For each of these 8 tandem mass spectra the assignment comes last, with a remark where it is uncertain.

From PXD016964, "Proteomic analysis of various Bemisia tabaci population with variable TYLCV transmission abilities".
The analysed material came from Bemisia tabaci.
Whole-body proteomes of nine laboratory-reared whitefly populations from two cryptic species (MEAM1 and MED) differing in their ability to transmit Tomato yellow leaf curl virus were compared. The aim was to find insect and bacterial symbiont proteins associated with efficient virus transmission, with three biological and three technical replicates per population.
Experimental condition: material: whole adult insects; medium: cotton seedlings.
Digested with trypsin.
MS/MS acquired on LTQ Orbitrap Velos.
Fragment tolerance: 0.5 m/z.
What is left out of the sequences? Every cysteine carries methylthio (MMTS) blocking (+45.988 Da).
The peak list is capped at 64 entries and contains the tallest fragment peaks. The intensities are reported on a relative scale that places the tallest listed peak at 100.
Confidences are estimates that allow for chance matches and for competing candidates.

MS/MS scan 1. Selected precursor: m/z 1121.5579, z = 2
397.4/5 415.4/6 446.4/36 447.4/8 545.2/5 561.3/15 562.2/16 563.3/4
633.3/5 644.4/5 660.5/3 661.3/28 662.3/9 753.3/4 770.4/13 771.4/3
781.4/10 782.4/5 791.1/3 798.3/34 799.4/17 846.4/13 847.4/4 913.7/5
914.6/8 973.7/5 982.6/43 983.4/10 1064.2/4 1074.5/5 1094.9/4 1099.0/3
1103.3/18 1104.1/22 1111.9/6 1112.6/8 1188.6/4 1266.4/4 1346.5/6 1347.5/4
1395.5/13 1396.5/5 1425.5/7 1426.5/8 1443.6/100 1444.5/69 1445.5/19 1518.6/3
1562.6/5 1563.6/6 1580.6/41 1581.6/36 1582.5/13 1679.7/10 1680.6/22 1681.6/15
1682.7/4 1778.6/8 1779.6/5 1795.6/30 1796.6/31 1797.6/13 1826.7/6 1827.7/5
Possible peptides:
  NYHFVHPSANVESVVN[+0.9840]GTIR picked at isotope +1 (confidence 90%)
Modified residues: deamidation on N16
Calculated monoisotopic mass: 2240.0974 Da
From protein: Multifunctional fusion protein (BEMITA_LOCUS764, A0A7S5HGP2)
Protein positions: 324-343
Species: Bemisia tabaci
Order not shown by the fragments: S8-A9, S13-V14, G17-R20
Marked peaks: y4 (446.4); y4 isotope (447.4); b4-NH3 (545.2); y5 (561.3); b4 (562.2); b4 isotope (563.3); a5 (633.3); b5-NH3 (644.4); y6 (660.5); b5 (661.3); b5 isotope (662.3); a6 (770.4); b6-NH3 (781.4); b6-NH3 isotope (782.4); b6 (798.3); b6 isotope (799.4); y8 (846.4); y8 isotope (847.4); y18^2 (982.6); y19^2 (1064.2); y10 (1074.5); prec-H2O^2 (1111.9); y11 (1188.6); b11 (1266.4); y13 (1346.5); y13 isotope (1347.5); b12 (1395.5); b12 isotope (1396.5); y14-H2O (1425.5); y14-NH3 (1426.5); y14 (1443.6); y14 isotope (1444.5); y15-H2O (1562.6); y15 (1580.6); y16 (1679.7); b15 (1680.6); b15 isotope (1681.6); b16-NH3 (1778.6); b16-NH3 isotope (1779.6); b16 (1795.6); b16 isotope (1796.6); y17 (1826.7); y17 isotope (1827.7)

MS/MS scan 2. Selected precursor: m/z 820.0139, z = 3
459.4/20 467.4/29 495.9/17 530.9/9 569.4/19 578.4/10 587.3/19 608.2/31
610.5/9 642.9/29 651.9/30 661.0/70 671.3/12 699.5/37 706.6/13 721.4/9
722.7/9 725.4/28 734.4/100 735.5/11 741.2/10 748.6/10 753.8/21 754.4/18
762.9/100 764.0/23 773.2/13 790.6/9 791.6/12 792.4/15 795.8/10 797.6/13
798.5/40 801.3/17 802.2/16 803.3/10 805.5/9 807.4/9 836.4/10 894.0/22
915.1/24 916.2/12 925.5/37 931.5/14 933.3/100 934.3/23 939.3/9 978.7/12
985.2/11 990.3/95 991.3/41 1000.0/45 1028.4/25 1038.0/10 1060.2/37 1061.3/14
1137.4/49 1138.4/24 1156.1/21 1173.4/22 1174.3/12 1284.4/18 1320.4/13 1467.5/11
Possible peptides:
  DMHGETPYEIM[+15.9949]FGPDICGPGTK picked at isotope +1 (confidence 99%)
Modified residues: oxidation on M11
Calculated monoisotopic mass: 2456.0157 Da
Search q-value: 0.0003
From protein: Calreticulin (BEMITA_LOCUS9608, A0A7S5LJX4)
Protein positions: 119-140
Species: Bemisia tabaci
Order not shown by the fragments: D1-T6, P7-E9, P14-D15, G18-T21
Marked peaks: b9^2 (530.9); y11^2 (569.4); b10^2 (587.3); y6 (608.2); y12^2 (642.9); b11-H2O^2 (651.9); b11^2 (661.0); y13^2 (699.5); y7 (721.4); b12-H2O^2 (725.4); b12^2 (734.4); b13-H2O^2 (753.8); b13^2 (762.9); y15-H2O^2 or y8 (836.4); y16^2 (894.0); b16^2 (925.5); y9 (933.3); y9 isotope (934.3); y10 (990.3); y10 isotope (991.3); b17^2 (1000.0); b18^2 or y19-H2O^2 (1028.4); b9 (1060.2); b9 isotope (1061.3); y11 (1137.4); y11 isotope (1138.4); b21^2 (1156.1); b10 (1173.4); b10 isotope (1174.3); y12 (1284.4); b11 (1320.4); b12 (1467.5)

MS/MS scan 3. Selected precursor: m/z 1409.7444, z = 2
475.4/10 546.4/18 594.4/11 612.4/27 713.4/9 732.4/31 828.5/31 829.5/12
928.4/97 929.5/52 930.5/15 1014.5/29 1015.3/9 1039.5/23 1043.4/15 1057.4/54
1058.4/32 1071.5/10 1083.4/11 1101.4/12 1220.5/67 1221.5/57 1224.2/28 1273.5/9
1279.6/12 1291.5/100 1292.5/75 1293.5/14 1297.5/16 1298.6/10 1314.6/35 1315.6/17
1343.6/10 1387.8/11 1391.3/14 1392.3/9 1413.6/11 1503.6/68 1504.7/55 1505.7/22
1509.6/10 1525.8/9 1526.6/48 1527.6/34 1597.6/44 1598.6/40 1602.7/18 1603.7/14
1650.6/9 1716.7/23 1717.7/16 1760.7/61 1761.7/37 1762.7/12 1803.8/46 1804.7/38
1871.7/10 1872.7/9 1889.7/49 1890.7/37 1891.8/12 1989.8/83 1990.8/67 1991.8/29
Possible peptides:
  ALADKITDWSNVVLAYEPVWAIGTGK picked at isotope +1 (confidence 99%)
Modified residues: none
Calculated monoisotopic mass: 2816.4749 Da
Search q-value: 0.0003
From protein: Triosephosphate isomerase (BEMITA_LOCUS9604, A0A7S5HG25)
Protein positions: 148-173
Species: Bemisia tabaci
Order not shown by the fragments: A1-D4, K5-I6, P18-V19, W20-K26
Marked peaks: b6-H2O (594.4); b6 (612.4); b7 (713.4); y7 (732.4); b8 (828.5); b8 isotope (829.5); y9 (928.4); y9 isotope (929.5); b9 (1014.5); b9 isotope (1015.3); y10-H2O (1039.5); b19^2 (1043.4); y10 (1057.4); y10 isotope (1058.4); b10-H2O (1083.4); b10 (1101.4); y11 (1220.5); y11 isotope (1221.5); y22^2 (1224.2); y12-H2O (1273.5); y12 (1291.5); y12 isotope (1292.5); b12-NH3 (1297.5); b12-NH3 isotope (1298.6); b12 (1314.6); b12 isotope (1315.6); b13 (1413.6); y14 (1503.6); y14 isotope (1504.7); b14-NH3 (1509.6); b14 (1526.6); b14 isotope (1527.6); b15 (1597.6); b15 isotope (1598.6); y15 (1602.7); y15 isotope (1603.7); y16 (1716.7); y16 isotope (1717.7); b16 (1760.7); b16 isotope (1761.7); y17 (1803.8); y17 isotope (1804.7); b17-H2O (1871.7); b17 (1889.7); b17 isotope (1890.7); y18 (1989.8); y18 isotope (1990.8)

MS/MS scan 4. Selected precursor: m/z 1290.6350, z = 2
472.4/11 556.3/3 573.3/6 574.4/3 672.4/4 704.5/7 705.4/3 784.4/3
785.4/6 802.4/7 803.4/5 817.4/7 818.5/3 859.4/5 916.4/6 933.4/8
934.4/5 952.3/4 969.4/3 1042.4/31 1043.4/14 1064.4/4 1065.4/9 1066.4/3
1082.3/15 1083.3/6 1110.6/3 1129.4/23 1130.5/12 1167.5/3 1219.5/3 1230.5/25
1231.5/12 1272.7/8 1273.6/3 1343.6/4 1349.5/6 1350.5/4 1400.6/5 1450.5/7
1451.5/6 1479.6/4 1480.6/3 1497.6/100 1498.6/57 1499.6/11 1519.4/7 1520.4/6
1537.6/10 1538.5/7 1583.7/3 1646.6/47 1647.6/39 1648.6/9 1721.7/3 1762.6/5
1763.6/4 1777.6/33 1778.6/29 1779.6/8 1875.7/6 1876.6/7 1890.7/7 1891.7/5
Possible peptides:
  FVLSGANIMCPGLTSPGAIMTPVEK picked at isotope +1 (confidence 95%)
  FVLSGAN[+0.9840]IMCPGLTSPGAIMTPVEK (confidence 5%)
Modified residues: only the fixed ones
Calculated monoisotopic mass: 2578.2667 Da
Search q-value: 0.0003
From protein: PUA domain-containing protein (BEMITA_LOCUS11857, A0A9P0F8B8)
Protein positions: 108-132
Species: Bemisia tabaci
Order not shown by the fragments: F1-L3, S4-N7, P16-A18, P22-K25
Marked peaks, assuming the first: y4 (472.4); y5-NH3 (556.3); y5 (573.3); y6 (704.5); y6 isotope (705.4); b8-H2O (784.4); b8-NH3 (785.4); b8 (802.4); b8 isotope (803.4); y7 (817.4); y7 isotope (818.5); b9-NH3 (916.4); b9 (933.4); b9 isotope (934.4); y10 (1042.4); y10 isotope (1043.4); b10-H2O (1064.4); b10-NH3 (1065.4); b10-NH3 isotope (1066.4); b10 (1082.3); b10 isotope (1083.3); y22^2 (1110.6); y11 (1129.4); y11 isotope (1130.5); b12-NH3 (1219.5); y12 (1230.5); y12 isotope (1231.5); y13 (1343.6); b13 (1349.5); b13 isotope (1350.5); y14 (1400.6); b14 (1450.5); b14 isotope (1451.5); y15-H2O (1479.6); y15 (1497.6); y15 isotope (1498.6); b15 (1537.6); b15 isotope (1538.5); y16 (1646.6); y16 isotope (1647.6); b18 (1762.6); b18 isotope (1763.6); y17 (1777.6); y17 isotope (1778.6); b19 (1875.7); b19 isotope (1876.6); y18 (1890.7); y18 isotope (1891.7)

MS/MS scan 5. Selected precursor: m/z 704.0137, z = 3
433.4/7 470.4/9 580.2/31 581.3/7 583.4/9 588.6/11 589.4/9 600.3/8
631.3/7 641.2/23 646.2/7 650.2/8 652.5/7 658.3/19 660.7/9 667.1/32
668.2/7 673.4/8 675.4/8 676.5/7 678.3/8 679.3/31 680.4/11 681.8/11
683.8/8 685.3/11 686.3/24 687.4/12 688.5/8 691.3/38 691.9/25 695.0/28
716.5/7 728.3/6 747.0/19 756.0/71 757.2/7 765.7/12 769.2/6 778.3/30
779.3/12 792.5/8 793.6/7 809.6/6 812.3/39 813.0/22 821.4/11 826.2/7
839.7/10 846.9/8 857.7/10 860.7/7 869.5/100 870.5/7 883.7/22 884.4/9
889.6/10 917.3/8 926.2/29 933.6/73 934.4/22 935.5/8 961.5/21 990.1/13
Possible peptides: not identified

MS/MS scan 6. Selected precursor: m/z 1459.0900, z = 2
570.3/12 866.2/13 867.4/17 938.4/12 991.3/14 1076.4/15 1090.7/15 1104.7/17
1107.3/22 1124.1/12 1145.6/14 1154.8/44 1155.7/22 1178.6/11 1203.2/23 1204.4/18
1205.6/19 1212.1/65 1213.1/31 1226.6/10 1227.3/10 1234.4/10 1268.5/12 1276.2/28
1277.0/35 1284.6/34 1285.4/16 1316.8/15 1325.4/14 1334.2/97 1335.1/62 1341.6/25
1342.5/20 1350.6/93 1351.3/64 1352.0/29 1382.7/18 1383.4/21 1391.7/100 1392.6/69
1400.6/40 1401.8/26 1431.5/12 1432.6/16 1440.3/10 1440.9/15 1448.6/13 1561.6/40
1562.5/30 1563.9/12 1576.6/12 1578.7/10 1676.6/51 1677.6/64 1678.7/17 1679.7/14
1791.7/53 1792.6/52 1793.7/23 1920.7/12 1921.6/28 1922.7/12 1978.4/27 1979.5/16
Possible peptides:
  SKPSVAPTVAHEEDIDDEEEEDEDDD picked at isotope +2 (confidence 99%)
Modified residues: none
Calculated monoisotopic mass: 2914.1636 Da
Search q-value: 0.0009
From protein: HMG box domain-containing protein (BEMITA_LOCUS14075, A0A9P0ALQ2)
Protein positions: 321-346
Species: Bemisia tabaci
Order not shown by the fragments: S1-K2, P3-A6, P7-V9, H11-E12, E13-D14, E20-D22, E23-D24
Marked peaks: b6 (570.3); y7 (866.2); b9 (867.4); b10 (938.4); y9 (1124.1); b12 (1204.4); b22^2 (1212.1); b24^2 (1334.2); y24-H2O^2 (1341.6); y24^2 (1350.6); b25^2 (1391.7); b14-NH3 (1431.5); b14 (1448.6); b15 (1561.6); b15 isotope (1562.5); b16 (1676.6); b16 isotope (1677.6); b17 (1791.7); b17 isotope (1792.6); b18 (1920.7)

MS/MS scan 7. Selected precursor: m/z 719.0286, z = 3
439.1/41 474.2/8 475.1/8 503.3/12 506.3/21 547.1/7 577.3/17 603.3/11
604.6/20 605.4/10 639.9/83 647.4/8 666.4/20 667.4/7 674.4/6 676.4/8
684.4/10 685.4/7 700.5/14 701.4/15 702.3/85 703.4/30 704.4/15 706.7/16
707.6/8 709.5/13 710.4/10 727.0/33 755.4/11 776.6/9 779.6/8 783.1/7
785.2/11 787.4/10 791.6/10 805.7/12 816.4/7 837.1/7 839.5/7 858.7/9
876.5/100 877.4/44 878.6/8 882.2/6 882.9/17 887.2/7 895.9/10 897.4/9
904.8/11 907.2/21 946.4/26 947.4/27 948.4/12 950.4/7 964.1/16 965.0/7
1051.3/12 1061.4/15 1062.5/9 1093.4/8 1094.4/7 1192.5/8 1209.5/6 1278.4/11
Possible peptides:
  VQMEDVPFFNAPIYLENK picked at isotope +1 (confidence 98%)
Modified residues: none
Calculated monoisotopic mass: 2153.0503 Da
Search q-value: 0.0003
From protein: H/ACA ribonucleoprotein complex subunit (BEMITA_LOCUS8504, A0A9P0AFL3)
Protein positions: 65-82
Species: Bemisia tabaci
Order not shown by the fragments: V1-Q2, M3-D5, P7-F8, N10-A11, E16-K18
Marked peaks: y7^2 (439.1); y8^2 or b8^2 (474.2); y4 (503.3); b5 (603.3); b10^2 or y10^2 (604.6); b11^2 (639.9); y5 (666.4); y5 isotope (667.4); a6 (674.4); b6-H2O (684.4); b6 (702.3); b6 isotope (703.4); y12^2 (727.0); y13^2 (776.6); y6 (779.6); y7 (876.5); y7 isotope (877.4); b15^2 (882.9); b8 (946.4); b16^2 or y8 (947.4); y16^2 (964.1); y9 (1061.4); y9 isotope (1062.5); b9 (1093.4); b9 isotope (1094.4); b11 (1278.4)

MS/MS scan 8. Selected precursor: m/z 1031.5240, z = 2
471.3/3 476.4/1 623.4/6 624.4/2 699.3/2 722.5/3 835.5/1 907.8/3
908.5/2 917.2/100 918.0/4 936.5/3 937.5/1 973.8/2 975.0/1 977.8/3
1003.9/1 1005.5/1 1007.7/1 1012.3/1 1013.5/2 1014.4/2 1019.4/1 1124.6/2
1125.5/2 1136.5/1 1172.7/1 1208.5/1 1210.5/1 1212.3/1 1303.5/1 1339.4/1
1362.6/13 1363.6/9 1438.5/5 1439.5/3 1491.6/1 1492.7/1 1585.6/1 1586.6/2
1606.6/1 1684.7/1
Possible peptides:
  DIPEDEPESLTLVFVETK picked at isotope +1 (confidence 99%)
Modified residues: none
Calculated monoisotopic mass: 2060.0201 Da
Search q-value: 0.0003
From protein: RNA helicase (BEMITA_LOCUS6294, A0A9P0A9V0)
Protein positions: 477-494
Species: Bemisia tabaci
Order not shown by the fragments: D1-I2, P3-E6, P7-L10, T11-L12, F14-K18
Marked peaks: y5 (623.4); y5 isotope (624.4); y6 (722.5); y16^2 (917.2); y8 (936.5); y8 isotope (937.5); y12 (1362.6); y12 isotope (1363.6); b13 (1438.5); b13 isotope (1439.5)